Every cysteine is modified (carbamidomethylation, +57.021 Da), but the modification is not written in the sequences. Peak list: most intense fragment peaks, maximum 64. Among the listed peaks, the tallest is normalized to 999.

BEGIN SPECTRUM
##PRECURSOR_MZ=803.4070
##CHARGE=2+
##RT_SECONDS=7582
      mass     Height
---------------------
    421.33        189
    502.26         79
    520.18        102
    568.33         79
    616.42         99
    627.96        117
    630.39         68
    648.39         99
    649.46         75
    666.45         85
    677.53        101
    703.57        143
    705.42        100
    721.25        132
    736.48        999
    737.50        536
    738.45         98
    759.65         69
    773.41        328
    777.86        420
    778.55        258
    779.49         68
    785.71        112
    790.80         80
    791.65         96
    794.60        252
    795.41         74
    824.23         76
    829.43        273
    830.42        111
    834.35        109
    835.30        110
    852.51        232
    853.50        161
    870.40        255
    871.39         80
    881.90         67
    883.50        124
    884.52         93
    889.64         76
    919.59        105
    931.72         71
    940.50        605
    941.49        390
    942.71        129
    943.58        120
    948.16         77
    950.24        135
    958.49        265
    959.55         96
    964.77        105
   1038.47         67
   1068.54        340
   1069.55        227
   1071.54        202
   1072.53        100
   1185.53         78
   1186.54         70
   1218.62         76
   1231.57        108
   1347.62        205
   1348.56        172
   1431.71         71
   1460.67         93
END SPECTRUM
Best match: SLSSYQGFPAFFVR
Match confidence: firm
Chemical formula: C77H108N18O20; Monoisotopic mass: 1604.7987 Da; Precursor error: +0.4 ppm; Backbone bonds with an ion: 9 of 13; Cleavage: one end was not made by the enzyme
Matched peaks: 421.33 (y3) | 520.18 (b5-H2O) | 568.33 (y4) | 616.42 (y10^2+) | 648.39 (b6-H2O) | 666.45 (b6) | 703.57 (y12^2+) | 705.42 (b7-H2O) | 736.48 (y6) | 737.50 (y6 13C) | 794.60 (prec-H2O^2+) | 870.40 (b8) | 871.39 (b8 13C) | 883.50 (y7) | 940.50 (y8) | 941.49 (y8 13C) | 1038.47 (b10) | 1068.54 (y9) | 1069.55 (y9 13C) | 1185.53 (b11) | 1186.54 (b11 13C) | 1231.57 (y10) | 1431.71 (b13)

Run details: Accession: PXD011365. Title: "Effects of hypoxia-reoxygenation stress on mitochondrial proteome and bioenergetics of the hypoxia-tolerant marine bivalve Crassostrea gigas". Organism: Magallana gigas. Recorded for this sample: material: gill mitochondria; extract: phosphoprotein-enriched mitochondrial proteins. The protein sample was treated with trypsin for digestion. Precursors were fragmented using CID. Fragment tolerance: 0.5 m/z.